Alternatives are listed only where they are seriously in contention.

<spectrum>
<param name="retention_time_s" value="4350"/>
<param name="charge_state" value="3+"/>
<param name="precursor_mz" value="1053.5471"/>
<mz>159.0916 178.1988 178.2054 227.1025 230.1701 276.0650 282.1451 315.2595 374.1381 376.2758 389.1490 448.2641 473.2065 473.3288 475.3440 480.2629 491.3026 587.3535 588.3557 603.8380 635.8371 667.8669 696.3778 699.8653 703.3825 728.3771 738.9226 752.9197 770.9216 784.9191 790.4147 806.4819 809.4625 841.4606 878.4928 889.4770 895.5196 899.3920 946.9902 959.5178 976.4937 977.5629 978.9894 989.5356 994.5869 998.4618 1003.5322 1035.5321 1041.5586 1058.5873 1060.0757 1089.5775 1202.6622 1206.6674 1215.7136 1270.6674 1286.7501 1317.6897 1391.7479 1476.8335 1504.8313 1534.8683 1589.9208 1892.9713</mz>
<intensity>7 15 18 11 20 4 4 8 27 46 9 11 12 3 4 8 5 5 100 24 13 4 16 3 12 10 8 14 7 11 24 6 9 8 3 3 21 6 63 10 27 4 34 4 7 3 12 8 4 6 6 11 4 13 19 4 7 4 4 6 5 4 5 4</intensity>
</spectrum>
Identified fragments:
m/z 376.2758: y1
m/z 491.3026: y2
m/z 588.3557: y3
m/z 703.3825: y4
m/z 790.4147: y5
m/z 976.4937: y6
m/z 1089.5775: y7
m/z 1202.6622: y8
m/z 1317.6897: y9
m/z 959.5178: b6
m/z 480.2629: b6++
m/z 1058.5873: b7
m/z 1270.6674: b9
m/z 635.8371: b9++
m/z 699.8653: b10++
m/z 728.3771: b11++
m/z 784.9191: b12++
m/z 841.4606: b13++
m/z 978.9894: b15++
m/z 1035.5321: b16++
m/z 895.5196: b6-CH4SO
m/z 994.5869: b7-CH4SO
m/z 1041.5586: b7-NH3
m/z 1206.6674: b9-CH4SO
m/z 1391.7479: b11-CH4SO
m/z 1504.8313: b12-CH4SO
m/z 1892.9713: b15-CH4SO
m/z 315.2595: a1
m/z 276.0650: internal C(cam)D
m/z 389.1490: internal LC(cam)D
m/z 159.0916: imm(W)
m/z 230.1701: intact tag
Peptide call: (tmt)-IM(ox)RPTDVPDQGLLC(cam)DLLWSDPDK(tmt) (prob. 99%)
Theoretical neutral mass: 3157.6194 Da
Share of listed intensity explained: 57%
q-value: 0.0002
Measured neutral mass: 3157.619 Da

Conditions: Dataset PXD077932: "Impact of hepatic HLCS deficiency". Sample origin: Mus musculus. Sample conditions: run type: fraction series; material: liver; genotype: Hlcs floxed; time: 24 h fasted; tmt mix: eGFP-injected control and iCre-injected Hlcs liver knockout; fraction: 5. Protein cleavage by trypsin. Instrument: Orbitrap Fusion Lumos (fragmentation by HCD).